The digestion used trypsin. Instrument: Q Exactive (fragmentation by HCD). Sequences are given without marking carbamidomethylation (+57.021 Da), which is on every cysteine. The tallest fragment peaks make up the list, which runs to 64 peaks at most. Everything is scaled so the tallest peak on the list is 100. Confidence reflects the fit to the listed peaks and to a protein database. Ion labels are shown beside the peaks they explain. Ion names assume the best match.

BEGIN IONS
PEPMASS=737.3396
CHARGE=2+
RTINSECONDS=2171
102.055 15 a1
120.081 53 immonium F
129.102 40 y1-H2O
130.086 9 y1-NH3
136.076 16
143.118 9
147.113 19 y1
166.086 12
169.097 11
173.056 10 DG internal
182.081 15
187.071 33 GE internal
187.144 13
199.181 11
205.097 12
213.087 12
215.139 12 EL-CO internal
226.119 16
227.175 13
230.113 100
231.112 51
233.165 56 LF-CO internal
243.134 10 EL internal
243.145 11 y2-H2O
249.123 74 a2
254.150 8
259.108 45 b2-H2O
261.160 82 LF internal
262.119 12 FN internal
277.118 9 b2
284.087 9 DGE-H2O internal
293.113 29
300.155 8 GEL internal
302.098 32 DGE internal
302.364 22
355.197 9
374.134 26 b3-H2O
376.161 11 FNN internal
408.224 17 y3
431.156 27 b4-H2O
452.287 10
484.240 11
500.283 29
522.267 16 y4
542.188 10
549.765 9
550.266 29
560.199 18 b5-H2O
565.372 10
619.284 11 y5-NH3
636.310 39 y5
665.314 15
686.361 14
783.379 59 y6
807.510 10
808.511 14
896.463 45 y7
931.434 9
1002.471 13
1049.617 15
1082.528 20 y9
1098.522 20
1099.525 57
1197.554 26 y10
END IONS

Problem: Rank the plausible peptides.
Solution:
1) EFDGELFNNFNK: 99%

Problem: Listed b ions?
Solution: b2.

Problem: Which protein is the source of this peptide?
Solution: Uncharacterized protein (I8Y58_001573, A0AAN5KR27), residues 108 to 119; the same sequence is also encoded elsewhere (other genes: 4).

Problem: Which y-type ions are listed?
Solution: y1, y3, y4, y5, y6, y7, y9 and y10.

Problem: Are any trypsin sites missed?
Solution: No.